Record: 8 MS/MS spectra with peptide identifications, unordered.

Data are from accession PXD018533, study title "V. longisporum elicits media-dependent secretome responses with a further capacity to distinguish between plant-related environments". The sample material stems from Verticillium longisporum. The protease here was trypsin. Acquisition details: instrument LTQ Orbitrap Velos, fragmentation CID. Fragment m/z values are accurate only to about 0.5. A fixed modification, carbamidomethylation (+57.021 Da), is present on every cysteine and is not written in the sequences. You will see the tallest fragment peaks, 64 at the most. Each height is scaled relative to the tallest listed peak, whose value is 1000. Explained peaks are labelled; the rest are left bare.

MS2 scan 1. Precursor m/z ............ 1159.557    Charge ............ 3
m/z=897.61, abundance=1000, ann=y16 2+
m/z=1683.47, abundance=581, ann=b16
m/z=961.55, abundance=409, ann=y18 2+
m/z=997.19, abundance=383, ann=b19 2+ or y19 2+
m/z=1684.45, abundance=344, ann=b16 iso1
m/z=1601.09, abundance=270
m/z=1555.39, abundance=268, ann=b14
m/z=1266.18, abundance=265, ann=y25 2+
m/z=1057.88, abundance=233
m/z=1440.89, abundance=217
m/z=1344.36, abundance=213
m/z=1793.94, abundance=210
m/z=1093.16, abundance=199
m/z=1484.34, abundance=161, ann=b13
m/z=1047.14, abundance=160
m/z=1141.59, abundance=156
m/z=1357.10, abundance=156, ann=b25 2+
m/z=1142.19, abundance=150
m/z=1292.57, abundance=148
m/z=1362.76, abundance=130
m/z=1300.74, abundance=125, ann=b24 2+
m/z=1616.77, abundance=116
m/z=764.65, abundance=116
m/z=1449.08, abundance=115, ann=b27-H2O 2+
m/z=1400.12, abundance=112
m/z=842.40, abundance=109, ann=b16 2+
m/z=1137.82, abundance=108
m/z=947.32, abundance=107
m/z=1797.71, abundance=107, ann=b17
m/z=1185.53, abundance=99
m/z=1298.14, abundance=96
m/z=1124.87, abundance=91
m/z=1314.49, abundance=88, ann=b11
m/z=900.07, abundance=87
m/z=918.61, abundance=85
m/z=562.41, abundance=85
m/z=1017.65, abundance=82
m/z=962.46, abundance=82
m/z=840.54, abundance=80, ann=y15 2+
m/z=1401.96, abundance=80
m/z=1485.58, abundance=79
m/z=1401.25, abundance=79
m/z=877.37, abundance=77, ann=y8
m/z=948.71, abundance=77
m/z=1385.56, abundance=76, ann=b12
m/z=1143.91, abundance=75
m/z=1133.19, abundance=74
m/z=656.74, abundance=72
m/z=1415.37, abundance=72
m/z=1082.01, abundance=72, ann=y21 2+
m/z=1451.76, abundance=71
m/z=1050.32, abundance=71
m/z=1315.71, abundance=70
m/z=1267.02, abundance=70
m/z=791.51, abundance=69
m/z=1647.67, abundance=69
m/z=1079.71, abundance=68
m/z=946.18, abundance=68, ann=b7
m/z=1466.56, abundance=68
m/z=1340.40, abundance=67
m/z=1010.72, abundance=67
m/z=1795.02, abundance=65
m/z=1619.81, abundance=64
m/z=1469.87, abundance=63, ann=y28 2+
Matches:
* DIFYDEYPAAEAVAGANPVM(+15.99)IFQAITTGQMAR (90%)

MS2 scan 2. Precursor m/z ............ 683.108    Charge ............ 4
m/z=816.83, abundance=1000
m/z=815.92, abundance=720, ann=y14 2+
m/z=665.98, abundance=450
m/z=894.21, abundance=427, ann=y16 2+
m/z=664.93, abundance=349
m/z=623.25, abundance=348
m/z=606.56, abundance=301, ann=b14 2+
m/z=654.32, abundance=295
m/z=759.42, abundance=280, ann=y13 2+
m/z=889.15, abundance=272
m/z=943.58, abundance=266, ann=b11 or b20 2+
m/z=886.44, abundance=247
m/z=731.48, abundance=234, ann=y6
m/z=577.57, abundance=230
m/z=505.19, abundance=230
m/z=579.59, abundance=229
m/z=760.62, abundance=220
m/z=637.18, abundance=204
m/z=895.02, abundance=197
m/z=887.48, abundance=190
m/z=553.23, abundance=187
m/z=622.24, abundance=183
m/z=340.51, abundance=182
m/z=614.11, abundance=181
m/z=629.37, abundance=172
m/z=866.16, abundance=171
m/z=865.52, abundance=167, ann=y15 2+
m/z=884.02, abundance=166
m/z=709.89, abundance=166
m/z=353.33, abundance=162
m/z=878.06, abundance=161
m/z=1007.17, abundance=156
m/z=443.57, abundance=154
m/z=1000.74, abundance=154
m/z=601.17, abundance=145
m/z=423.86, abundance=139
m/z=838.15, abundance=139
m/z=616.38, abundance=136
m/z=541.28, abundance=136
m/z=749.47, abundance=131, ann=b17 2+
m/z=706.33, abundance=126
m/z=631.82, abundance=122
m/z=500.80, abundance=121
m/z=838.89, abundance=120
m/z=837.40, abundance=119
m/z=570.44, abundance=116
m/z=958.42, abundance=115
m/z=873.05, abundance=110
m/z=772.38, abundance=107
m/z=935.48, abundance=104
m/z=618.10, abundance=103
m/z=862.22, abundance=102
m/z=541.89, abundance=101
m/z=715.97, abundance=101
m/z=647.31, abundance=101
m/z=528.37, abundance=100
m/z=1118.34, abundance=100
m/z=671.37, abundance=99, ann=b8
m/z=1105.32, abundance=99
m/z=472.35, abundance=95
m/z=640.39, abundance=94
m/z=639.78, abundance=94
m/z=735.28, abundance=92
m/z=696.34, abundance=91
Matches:
* VLDGTGAGSNAGVLDGLQFIINDVQQK (90%)

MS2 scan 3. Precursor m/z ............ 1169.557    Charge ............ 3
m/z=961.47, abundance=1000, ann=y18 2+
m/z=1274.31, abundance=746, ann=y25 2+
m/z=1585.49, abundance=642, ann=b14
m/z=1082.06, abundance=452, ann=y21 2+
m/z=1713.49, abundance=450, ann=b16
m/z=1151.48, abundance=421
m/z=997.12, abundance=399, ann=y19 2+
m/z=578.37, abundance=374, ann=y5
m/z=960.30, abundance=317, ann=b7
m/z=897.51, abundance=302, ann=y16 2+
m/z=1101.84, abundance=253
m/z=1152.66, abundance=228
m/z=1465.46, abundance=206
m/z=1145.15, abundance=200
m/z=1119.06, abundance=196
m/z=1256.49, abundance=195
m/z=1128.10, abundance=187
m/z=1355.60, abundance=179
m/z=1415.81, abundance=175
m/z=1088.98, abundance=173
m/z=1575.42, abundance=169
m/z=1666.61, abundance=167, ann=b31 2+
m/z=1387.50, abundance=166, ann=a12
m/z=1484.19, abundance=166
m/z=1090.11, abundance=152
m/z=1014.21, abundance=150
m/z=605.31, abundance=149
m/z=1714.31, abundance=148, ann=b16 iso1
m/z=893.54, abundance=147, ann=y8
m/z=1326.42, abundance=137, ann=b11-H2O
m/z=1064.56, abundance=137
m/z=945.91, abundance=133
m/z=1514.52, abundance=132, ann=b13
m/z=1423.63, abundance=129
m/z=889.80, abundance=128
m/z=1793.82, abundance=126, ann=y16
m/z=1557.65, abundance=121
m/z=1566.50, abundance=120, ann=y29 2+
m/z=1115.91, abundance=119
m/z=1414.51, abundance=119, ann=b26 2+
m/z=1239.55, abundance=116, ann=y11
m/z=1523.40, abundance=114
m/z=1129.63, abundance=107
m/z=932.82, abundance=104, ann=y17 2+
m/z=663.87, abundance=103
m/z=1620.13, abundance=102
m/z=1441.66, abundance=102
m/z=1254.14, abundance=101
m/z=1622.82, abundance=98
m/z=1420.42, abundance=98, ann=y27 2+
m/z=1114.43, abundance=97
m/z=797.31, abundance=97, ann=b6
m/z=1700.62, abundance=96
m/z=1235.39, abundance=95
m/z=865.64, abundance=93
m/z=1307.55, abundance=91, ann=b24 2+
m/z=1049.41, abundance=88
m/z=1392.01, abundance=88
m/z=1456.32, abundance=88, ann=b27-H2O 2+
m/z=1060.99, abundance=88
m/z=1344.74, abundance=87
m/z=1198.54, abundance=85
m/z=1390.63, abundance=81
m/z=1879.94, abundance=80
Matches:
* DIFYEEYPASEAVAGANPVMIFQAITTGQM(+15.99)AR (90%)

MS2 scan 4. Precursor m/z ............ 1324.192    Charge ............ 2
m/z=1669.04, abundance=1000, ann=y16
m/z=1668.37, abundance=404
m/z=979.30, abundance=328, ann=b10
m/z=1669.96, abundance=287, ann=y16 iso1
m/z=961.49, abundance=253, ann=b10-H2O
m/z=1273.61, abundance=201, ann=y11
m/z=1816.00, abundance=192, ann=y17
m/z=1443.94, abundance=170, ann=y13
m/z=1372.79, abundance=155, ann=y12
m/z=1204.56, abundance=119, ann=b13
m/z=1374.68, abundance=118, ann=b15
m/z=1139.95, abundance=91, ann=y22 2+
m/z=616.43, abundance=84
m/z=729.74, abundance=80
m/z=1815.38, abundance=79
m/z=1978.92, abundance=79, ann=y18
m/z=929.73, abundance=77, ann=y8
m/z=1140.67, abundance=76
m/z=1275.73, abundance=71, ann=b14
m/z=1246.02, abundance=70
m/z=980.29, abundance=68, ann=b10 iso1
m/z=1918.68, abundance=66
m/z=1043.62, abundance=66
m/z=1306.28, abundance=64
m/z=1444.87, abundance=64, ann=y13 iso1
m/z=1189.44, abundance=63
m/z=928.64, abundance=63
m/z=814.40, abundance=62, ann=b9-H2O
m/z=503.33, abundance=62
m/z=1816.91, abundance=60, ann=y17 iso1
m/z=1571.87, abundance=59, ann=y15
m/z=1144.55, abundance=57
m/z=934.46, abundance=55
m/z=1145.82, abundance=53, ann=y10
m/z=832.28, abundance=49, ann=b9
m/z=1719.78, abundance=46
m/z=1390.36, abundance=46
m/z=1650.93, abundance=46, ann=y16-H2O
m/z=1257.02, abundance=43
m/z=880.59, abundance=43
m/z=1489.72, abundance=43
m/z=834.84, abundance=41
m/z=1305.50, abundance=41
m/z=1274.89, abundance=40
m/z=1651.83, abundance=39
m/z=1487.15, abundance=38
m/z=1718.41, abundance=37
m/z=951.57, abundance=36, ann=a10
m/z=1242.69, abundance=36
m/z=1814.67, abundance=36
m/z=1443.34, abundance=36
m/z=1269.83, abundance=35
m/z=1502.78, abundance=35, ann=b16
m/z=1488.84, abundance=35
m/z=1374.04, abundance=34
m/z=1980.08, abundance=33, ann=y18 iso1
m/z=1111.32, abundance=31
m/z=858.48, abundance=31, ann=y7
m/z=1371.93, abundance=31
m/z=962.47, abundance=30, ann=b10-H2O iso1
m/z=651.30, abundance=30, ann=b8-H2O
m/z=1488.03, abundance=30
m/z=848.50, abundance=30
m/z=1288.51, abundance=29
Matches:
* GVLVGGGEYFPGAAVQTDAQILDTIR (99%)

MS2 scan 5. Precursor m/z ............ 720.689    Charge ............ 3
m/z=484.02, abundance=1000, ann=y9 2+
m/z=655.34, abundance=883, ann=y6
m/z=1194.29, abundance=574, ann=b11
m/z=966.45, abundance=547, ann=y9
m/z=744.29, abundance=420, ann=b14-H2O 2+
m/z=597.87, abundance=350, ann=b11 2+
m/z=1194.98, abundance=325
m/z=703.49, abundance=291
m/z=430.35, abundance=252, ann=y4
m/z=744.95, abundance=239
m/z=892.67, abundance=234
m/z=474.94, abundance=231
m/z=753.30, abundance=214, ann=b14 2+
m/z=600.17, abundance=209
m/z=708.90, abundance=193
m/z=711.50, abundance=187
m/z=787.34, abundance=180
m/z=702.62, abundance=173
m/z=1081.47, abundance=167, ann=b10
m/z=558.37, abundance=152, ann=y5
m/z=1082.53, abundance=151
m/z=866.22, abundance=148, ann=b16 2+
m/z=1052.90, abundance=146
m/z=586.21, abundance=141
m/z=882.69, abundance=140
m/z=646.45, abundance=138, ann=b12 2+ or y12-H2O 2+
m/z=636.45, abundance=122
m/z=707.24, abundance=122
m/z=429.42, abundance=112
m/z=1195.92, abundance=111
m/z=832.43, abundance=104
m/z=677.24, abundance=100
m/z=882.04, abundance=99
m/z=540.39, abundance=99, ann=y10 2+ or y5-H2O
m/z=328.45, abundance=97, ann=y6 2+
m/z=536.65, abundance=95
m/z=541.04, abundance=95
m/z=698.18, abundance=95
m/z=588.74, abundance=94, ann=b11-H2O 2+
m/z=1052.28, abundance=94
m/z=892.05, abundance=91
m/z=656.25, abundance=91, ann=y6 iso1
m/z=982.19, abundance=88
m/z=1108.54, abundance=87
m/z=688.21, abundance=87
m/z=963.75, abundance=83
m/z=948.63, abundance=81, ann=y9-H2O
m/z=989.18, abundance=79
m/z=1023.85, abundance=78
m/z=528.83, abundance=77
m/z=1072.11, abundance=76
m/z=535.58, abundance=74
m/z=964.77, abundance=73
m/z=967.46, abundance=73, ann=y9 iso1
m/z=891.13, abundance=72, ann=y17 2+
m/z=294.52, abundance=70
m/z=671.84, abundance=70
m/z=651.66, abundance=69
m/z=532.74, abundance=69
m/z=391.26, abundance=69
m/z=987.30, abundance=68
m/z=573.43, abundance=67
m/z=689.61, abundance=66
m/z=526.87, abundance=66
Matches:
* TDYPGTESMVIPTIPQPGEK (90%)

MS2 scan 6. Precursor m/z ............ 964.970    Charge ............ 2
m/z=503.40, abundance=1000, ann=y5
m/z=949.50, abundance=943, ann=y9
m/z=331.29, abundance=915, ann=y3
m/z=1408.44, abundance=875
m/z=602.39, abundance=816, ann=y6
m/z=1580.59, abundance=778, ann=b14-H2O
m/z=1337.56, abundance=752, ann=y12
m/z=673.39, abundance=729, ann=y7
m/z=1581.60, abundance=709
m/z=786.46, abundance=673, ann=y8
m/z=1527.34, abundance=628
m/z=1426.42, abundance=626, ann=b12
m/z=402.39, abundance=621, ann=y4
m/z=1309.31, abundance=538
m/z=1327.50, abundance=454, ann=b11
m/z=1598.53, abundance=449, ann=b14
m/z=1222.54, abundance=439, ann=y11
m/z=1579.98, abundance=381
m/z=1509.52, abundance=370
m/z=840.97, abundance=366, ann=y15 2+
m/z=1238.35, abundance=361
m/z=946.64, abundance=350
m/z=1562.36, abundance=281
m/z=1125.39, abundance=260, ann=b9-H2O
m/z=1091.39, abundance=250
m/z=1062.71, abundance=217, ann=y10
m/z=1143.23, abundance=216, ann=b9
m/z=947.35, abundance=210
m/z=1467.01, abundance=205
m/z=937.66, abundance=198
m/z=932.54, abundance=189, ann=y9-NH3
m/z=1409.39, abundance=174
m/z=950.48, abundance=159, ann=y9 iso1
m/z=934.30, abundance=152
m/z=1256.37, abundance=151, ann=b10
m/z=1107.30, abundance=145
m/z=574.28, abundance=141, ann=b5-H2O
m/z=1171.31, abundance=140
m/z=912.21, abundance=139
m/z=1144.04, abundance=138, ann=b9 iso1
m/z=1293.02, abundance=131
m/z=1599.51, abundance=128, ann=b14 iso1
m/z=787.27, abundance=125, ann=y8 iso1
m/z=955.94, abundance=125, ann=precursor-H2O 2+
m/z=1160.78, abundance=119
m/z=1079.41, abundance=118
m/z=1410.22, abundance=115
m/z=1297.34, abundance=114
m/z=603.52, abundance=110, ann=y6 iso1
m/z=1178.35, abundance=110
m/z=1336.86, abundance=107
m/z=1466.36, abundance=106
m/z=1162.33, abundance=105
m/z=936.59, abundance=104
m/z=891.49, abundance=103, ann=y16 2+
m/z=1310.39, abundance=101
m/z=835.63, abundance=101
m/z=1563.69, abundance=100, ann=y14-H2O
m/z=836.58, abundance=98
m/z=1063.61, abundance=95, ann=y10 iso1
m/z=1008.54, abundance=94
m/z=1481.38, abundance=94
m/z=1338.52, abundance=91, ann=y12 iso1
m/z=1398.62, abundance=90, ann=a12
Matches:
* FTVDEDCLYLAVTAPSK (99%)

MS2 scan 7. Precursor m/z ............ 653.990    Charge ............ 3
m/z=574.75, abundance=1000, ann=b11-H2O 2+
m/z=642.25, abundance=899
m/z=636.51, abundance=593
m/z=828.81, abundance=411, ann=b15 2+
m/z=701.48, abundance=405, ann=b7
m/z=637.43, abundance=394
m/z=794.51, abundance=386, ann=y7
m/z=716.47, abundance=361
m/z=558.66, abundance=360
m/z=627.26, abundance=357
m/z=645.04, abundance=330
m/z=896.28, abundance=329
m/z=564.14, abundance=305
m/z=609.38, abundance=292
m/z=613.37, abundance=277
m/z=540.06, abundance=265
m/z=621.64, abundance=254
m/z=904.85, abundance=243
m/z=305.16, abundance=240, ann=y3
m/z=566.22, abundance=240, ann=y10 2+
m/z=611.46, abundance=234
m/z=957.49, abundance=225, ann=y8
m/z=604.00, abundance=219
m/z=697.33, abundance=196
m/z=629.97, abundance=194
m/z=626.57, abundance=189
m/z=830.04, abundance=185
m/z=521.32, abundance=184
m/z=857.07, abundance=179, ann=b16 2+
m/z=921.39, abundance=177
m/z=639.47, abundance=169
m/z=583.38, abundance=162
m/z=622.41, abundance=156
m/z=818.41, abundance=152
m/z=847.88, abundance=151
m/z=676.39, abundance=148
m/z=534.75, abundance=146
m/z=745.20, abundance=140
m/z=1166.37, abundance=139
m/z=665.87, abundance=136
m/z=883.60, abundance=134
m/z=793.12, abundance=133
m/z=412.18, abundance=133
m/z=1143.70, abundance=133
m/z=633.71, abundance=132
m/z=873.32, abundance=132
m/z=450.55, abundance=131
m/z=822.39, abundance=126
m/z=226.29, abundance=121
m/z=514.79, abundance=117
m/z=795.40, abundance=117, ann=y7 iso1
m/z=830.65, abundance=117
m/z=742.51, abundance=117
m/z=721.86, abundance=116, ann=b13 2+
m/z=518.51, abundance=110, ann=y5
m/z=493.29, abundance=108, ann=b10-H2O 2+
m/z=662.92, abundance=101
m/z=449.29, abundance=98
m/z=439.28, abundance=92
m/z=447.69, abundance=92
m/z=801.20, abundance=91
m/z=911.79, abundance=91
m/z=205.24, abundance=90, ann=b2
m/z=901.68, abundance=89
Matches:
* M(+15.99)GAQALIQSSYFENVGTK (90%)

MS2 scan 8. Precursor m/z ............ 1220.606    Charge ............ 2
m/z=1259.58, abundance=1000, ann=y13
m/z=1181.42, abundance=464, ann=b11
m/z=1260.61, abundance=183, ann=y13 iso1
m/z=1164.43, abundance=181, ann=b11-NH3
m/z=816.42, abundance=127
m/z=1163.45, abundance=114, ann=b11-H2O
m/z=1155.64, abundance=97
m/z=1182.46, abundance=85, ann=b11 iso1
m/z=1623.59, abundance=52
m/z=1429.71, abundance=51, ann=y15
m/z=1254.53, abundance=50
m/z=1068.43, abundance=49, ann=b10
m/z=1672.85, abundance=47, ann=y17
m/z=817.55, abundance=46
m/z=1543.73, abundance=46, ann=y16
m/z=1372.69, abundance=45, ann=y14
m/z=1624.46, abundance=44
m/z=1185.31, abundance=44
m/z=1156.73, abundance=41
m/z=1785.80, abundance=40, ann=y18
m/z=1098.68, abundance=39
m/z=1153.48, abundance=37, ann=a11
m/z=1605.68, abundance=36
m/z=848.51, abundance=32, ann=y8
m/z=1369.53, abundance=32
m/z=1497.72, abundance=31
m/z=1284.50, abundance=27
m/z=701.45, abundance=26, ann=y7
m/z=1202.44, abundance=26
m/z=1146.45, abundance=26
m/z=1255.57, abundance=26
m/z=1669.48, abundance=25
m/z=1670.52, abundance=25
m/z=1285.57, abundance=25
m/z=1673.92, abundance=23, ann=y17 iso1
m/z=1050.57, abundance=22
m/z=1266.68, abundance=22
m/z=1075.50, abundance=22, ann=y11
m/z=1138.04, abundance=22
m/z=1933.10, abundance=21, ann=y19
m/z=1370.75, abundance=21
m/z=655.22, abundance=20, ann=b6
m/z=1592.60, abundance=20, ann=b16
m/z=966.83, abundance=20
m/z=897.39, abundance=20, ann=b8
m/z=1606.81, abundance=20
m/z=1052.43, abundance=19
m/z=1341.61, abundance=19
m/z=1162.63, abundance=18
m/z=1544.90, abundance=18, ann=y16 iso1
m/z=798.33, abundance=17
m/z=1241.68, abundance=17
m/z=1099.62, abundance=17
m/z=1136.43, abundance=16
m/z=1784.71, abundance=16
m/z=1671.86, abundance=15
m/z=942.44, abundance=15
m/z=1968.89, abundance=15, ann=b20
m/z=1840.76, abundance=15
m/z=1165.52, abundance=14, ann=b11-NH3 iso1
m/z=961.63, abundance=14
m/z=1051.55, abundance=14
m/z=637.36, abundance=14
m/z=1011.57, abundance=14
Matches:
* SDYAAFIENGIPSGGLFTGAEVPK (99%)